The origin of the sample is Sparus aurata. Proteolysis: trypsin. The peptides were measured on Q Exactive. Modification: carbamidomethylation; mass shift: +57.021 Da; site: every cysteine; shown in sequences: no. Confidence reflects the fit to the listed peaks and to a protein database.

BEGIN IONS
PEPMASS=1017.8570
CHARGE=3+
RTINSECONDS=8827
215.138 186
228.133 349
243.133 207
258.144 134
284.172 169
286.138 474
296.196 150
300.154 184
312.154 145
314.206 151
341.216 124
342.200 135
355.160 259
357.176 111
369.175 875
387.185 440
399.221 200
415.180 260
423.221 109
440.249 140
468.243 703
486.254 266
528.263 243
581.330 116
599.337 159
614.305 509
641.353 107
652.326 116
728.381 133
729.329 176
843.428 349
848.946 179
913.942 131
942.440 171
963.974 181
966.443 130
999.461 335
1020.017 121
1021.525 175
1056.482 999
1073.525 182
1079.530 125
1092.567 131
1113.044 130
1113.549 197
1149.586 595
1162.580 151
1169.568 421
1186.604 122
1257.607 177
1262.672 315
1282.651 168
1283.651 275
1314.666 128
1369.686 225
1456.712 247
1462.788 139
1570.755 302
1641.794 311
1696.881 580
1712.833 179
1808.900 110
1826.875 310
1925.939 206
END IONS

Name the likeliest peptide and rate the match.
GDITVLEVDAIVNAANSSLLGGGGVDGCIHK (0.99)

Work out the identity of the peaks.
internal-IT = 215.138, internal-LGG = 228.133, internal-LE = 243.133, a3 = 258.144, y2 = 284.172, b3 = 286.138, internal-ITV-H2O = 296.196, internal-DAI = 300.154, internal-ITV = 314.206, internal-LLGG = 341.216, internal-VLE = 342.200, b4-H2O = 369.175, b4 = 387.185, internal-VDAI = 399.221, internal-EVDA = 415.180, b5-H2O = 468.243, b5 = 486.254, b6-H2O = 581.330, b6 = 599.337, y5 = 614.305, b7 = 728.381, y6 = 729.329, y19++ = 913.942, y9 = 942.440, y10 = 999.461, y21++ = 1020.017, y11 = 1056.482, y23++ = 1113.044, y23++ 13C = 1113.549, y24++ = 1162.580, y12 = 1169.568, y13 = 1282.651, y26++ = 1283.651, y14 = 1369.686, y15 = 1456.712, y16 = 1570.755, y17 = 1641.794, y18 = 1712.833, y19 = 1826.875, y20 = 1925.939